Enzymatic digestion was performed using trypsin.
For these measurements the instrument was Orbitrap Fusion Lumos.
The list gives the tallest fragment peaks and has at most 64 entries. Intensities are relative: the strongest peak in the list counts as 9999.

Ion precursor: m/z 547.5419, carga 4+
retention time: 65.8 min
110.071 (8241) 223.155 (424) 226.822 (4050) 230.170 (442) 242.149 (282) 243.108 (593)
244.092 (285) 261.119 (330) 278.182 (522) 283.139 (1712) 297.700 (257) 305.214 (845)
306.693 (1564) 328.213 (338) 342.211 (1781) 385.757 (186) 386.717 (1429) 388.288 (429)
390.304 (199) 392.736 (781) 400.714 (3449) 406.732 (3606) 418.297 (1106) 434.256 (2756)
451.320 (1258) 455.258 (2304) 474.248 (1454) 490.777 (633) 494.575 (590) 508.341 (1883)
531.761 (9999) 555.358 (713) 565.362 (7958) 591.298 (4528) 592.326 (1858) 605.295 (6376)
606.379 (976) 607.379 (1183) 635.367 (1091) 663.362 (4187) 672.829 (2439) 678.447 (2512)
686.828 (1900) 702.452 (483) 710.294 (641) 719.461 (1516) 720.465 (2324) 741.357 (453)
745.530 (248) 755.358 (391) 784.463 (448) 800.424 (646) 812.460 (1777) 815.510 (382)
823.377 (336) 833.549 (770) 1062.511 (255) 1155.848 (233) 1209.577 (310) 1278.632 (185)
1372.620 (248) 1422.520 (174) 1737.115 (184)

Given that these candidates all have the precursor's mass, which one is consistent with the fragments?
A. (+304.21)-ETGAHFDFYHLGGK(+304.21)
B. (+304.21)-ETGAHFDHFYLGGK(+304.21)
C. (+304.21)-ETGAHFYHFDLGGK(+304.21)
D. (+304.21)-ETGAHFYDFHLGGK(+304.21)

Result: A, (+304.21)-ETGAHFDFYHLGGK(+304.21). Matching the b and y ions to the spectrum gives 17 for A, 13 for B, 11 for C and 13 for D.

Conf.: very high
Peak annotations: 110.071 [imm. H]; 305.214 [cleaved tag]; 400.714 [b5++]; 434.256 [b1]; 451.320 [y1]; 474.248 [b6++]; 508.341 [y2]; 531.761 [b7++]; 565.362 [y3]; 592.326 [b3]; 605.295 [b8++]; 635.367 [a4]; 663.362 [b4]; 678.447 [y4]; 686.828 [b9++]; 755.358 [b10++]; 800.424 [b5]; 815.510 [y5]; 1062.511 [b7]; 1209.577 [b8]